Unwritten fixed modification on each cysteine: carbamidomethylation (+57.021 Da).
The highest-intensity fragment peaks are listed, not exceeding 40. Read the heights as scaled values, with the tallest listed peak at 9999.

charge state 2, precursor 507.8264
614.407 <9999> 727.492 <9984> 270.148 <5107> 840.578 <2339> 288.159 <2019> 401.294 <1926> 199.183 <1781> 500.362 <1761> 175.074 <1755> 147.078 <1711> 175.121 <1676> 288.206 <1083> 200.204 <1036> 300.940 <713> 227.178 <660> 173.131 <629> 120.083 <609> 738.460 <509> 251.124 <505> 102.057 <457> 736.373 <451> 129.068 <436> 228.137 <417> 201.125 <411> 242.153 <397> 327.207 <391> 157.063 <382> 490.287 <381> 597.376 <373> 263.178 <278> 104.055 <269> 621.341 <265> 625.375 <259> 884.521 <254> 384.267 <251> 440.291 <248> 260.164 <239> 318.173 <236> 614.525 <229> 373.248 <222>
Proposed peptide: SSIINVLLR - 0.99
PTMs: none
Monoisotopic mass: 1013.6233 Da
Mass error: +14.7 ppm
Matched intensity: 86%
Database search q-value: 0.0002
Matched peaks:
| m/z | ion |
|---|---|
| 147.078 | a2 |
| 157.063 | b2-H2O |
| 173.131 | int(SI-CO) |
| 175.074 | b2 |
| 175.121 | y1 |
| 199.183 | int(II-CO) |
| 201.125 | int(SI) |
| 227.178 | int(II) |
| 228.137 | int(IN) |
| 260.164 | a3 |
| 270.148 | b3-H2O |
| 288.159 | b3 |
| 288.206 | y2 |
| 327.207 | int(INV) |
| 384.267 | y3-NH3 |
| 401.294 | y3 |
| 440.291 | int(IINV) |
| 500.362 | y4 |
| 597.376 | y5-NH3 |
| 614.407 | y5 |
| 727.492 | y6 |
| 840.578 | y7 |

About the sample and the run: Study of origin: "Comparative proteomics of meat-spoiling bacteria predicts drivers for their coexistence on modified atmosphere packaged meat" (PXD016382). Sample conditions: material: bacterial cells; medium: meat simulation medium; time: exponential growth phase. The peptides come from proteins digested with trypsin. How were the spectra acquired? On Q Exactive HF-X, using HCD.